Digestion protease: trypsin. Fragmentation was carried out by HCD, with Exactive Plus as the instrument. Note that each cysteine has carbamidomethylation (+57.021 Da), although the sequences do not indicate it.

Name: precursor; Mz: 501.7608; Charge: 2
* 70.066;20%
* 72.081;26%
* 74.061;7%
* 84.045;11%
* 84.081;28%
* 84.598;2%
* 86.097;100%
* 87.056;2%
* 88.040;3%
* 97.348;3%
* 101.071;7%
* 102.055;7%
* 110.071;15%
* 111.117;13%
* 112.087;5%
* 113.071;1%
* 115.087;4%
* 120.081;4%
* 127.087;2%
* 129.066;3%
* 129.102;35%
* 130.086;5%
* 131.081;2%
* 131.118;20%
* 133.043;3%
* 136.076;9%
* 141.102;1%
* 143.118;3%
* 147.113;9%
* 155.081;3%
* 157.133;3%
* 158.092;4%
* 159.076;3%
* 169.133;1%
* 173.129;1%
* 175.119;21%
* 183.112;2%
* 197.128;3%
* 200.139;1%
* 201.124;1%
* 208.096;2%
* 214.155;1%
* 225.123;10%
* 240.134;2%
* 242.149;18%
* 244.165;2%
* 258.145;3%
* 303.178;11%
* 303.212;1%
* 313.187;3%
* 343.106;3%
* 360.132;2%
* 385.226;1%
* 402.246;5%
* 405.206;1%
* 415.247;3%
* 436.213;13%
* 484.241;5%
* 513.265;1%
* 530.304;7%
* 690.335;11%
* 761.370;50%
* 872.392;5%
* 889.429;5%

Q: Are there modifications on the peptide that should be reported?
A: No.

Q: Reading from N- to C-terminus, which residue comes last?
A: R, arginine.

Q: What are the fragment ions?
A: 175.119 y1 | 303.178 y3 | 402.246 y4 | 530.304 y5 | 690.335 y6 | 761.370 y7 | 889.429 y8 | 242.149 b2 | 313.187 b3 | 158.092 y1-NH3 | 225.123 b2-NH3 | 214.155 a2 | 129.066 int GA | 360.132 int QAC | 72.081 V immonium | 84.045 Q-NH3 immonium | 86.097 L/I immonium | 101.071 Q immonium | 112.087 R-NH3 immonium | 133.043 C(cam) immonium

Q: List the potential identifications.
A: IQACQVGAR
How sure: very high